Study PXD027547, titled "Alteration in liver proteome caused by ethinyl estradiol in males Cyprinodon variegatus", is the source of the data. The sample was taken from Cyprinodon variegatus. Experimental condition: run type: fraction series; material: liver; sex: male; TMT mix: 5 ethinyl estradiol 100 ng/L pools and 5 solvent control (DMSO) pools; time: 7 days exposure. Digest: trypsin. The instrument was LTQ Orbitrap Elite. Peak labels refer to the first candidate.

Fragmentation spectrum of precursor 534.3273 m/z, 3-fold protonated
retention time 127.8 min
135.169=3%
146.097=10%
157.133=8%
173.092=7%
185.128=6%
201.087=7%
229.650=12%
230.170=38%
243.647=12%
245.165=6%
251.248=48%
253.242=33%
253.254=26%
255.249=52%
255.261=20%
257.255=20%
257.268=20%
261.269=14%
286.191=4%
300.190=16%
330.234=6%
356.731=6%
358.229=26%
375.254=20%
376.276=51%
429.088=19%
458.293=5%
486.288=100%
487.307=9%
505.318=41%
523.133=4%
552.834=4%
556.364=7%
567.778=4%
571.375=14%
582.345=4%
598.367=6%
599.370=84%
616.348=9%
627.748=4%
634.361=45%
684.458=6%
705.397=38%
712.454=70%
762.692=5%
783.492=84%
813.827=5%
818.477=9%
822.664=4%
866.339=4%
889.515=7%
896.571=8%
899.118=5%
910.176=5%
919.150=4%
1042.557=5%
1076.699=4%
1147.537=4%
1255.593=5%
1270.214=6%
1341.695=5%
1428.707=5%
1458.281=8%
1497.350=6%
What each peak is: {"376.276": "y1 +K(+229.16)", "505.318": "y2 +E", "634.361": "y3 +E", "705.397": "y4 +A", "818.477": "y5 +L", "889.515": "y6 +A", "358.229": "b1 +(+229.16)-Q", "486.288": "b2 +Q", "599.370": "b3 +L", "712.454": "b4 +L", "783.492": "b5 +A", "896.571": "b6 +L", "487.307": "y2-H2O", "616.348": "y3-H2O", "582.345": "b3-NH3", "330.234": "a1", "458.293": "a2", "571.375": "a3", "684.458": "a4", "157.133": "int LA-CO", "173.092": "int AE-CO", "185.128": "int LA", "201.087": "int AE", "230.170": "tag ion"}
Sequences that fit:
1. (+229.16)-QQLLALAEEK(+229.16) | 99%
Theoretical neutral mass: 1599.9602 Da
Mass error: -0.1 ppm
Share of listed intensity explained: 60%
Bonds covered: 9 of 9
Protein match: Vigilin (A0A3Q2GMX5)
Residues: 715-724
Species: Cyprinodon variegatus
Measured neutral mass: 1599.960 Da
Residues the ladder does not order: none